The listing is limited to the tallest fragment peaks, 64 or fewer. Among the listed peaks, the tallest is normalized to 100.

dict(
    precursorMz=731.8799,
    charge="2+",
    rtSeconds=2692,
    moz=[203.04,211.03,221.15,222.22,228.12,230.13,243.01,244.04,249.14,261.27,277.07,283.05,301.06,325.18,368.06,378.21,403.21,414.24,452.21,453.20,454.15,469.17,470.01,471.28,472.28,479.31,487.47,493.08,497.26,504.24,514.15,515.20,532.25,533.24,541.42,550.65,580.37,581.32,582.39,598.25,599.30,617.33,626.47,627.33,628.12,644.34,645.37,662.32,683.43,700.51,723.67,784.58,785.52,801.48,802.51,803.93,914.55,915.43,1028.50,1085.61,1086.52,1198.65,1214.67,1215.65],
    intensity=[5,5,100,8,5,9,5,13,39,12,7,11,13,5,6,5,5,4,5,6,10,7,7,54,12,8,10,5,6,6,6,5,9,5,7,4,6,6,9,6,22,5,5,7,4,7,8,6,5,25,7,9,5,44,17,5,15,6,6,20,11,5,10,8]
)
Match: TFEGNLTTKPINGA
How sure: near certain, 99%
Error: -0.8 ppm
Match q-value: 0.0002
Observed mass: 1461.745 Da
Assigned peaks:
a2 221.15
y3-NH3 244.04
b2 249.14
y3 261.27
b3 378.21
y5-H2O 453.20
y5 471.28
y5 iso1 472.28
b5-NH3 532.25
y6-H2O 581.32
y6-NH3 582.39
y6 599.30
b6-H2O 644.34
b6-NH3 645.37
b6 662.32
y7-NH3 683.43
y7 700.51
y8 801.48
y8 iso1 802.51
y9 914.55
y9 iso1 915.43
y10 1028.50
y11 1085.61
y11 iso1 1086.52
y12 1214.67
y12 iso1 1215.65

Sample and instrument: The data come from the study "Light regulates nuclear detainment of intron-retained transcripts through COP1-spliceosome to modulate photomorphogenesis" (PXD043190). This one is from Arabidopsis thaliana. Recorded for this sample: genotype: DCS6 overexpression (YFP tag); treatment: immunoprecipitation bait DCS6 (YFP tag). Proteins were subjected to digestion with trypsin. Note that the data were acquired on Orbitrap Fusion with HCD fragmentation. Expect fragment mass errors of up to 0.5 m/z.